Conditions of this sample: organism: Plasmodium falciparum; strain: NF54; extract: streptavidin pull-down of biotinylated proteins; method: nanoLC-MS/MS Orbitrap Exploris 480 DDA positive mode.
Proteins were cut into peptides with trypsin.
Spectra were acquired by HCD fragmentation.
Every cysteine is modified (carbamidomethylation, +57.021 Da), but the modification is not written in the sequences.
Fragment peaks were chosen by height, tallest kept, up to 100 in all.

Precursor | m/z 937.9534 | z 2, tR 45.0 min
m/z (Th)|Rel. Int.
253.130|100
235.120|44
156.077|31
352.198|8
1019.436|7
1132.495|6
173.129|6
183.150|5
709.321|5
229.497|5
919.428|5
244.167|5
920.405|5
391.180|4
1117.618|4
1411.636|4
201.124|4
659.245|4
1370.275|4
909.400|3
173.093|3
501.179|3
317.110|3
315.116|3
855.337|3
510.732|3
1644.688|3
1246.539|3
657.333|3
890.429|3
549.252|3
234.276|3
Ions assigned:
156.077,y1
173.129,a2
201.124,b2
235.120,y2-H2O
253.130,y2
352.198,y3
501.179,int(PCNE)
855.337,b8-NH3
1019.436,b9
ID: VTGPCNENFIMFLVPH
How sure: 90%
Modified residues: only the fixed ones
Molecular formula: C85H127N21O23S2
Calculated mass: 1873.8855 Da
Error: +3.6 ppm
Share of listed intensity explained: 69%
Bonds covered: 5 of 15
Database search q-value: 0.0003
Peptide ends: one end was not made by the enzyme
Order not shown by the fragments: V1-T2, G3-F9, I10-L13